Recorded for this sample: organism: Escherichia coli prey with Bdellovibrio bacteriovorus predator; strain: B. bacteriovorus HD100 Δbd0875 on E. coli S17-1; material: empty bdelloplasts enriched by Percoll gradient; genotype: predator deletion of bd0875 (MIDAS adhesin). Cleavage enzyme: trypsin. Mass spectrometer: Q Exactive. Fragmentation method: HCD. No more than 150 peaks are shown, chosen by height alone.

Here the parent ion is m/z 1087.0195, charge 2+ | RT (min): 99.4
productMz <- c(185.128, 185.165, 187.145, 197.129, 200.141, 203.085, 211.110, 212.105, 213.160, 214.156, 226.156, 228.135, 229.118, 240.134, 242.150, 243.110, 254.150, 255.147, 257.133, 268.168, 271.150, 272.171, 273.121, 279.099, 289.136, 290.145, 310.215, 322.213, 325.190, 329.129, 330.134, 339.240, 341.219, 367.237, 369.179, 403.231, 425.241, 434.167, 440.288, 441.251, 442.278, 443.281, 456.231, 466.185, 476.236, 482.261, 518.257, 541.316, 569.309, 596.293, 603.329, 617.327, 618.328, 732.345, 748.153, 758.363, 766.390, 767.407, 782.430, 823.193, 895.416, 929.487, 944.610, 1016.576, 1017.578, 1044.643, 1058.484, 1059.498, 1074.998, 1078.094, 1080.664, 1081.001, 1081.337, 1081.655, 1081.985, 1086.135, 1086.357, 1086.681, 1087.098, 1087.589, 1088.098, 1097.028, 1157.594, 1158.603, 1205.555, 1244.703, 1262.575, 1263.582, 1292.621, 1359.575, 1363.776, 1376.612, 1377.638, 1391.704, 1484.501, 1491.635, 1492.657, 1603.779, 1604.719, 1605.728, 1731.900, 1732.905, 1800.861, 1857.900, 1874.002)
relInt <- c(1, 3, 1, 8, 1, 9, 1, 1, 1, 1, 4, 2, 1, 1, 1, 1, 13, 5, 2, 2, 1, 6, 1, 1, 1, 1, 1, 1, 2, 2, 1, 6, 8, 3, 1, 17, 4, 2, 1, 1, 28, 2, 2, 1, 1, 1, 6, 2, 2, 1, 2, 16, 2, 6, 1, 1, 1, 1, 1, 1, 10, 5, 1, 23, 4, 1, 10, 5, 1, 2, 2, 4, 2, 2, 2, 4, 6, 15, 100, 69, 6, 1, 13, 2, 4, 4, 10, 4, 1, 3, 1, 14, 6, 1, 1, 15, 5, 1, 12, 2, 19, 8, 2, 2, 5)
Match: MAIGPVIDNGFYYDVDLDR (0.99)
Chemical formula: C98H145N23O31S; Monoisotopic mass: 2172.0198 Da; Error: +2.2 ppm; Bonds covered: 15 of 18; Order not shown by the fragments: M1-A2, P5-V6, D18-R19
Assignments:
mz,ion
203.085,b2+
242.150,internal-AIG
254.150,internal-GPV
268.168,internal-IGP
273.121,y2-NH3+
290.145,y2+
310.215,internal-PVI
367.237,internal-IGPV
403.231,y3+
425.241,internal-PVID
434.167,internal-DNGF
518.257,y4+
541.316,a6+
569.309,b6+
617.327,y5+
618.328,y5+ isotope
732.345,y6+
895.416,y7+
1058.484,y8+
1205.555,y9+
1262.575,y10+
1263.582,y10+ isotope
1359.575,y11-NH3+
1376.612,y11+
1491.635,y12+
1604.719,y13+
1605.728,y13+ isotope
1800.861,y15+
1857.900,y16+